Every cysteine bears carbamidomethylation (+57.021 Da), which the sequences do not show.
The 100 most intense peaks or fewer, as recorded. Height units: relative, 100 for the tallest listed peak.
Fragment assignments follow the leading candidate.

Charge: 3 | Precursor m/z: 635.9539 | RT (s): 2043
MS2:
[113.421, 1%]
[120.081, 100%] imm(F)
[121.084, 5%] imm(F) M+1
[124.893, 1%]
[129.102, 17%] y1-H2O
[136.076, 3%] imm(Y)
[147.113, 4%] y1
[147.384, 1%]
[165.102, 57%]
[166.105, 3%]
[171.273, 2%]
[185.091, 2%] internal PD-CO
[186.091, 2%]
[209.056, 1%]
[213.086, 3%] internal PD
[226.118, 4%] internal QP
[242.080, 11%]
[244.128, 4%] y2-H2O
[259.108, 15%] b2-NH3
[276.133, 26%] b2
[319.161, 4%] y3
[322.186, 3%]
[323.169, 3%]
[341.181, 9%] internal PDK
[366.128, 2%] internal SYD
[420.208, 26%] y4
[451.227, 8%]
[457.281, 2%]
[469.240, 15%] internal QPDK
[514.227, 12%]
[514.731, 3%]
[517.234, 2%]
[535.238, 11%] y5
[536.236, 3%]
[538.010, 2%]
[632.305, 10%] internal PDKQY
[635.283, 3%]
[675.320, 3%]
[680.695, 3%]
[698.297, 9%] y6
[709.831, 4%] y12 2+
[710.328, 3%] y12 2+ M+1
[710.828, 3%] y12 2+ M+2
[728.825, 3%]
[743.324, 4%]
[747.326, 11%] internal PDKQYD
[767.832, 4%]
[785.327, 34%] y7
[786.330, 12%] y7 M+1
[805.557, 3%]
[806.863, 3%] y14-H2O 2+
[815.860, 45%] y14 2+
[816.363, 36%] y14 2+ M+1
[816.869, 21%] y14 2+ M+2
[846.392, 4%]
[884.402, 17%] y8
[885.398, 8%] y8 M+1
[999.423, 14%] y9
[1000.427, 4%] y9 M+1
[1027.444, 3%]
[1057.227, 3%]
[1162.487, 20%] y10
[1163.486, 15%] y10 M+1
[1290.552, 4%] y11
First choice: FQPDKQYDVSYDTGDK
ID confidence: confident, 99%
Alternative assignments: none
Mods: none; Formula: C84H120N20O31; Monoisotopic mass: 1904.8428 Da; Explained intensity: 78%; Protein: Glutamate decarboxylase 1 (GAD1, Q99259); Protein positions: 436-451; Precursor neutral mass: 1904.840 Da; Order taken from the database: F1-Q2, P3-D4, G14-D15

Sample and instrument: Species sampled: Homo sapiens. The data were collected using HCD fragmentation.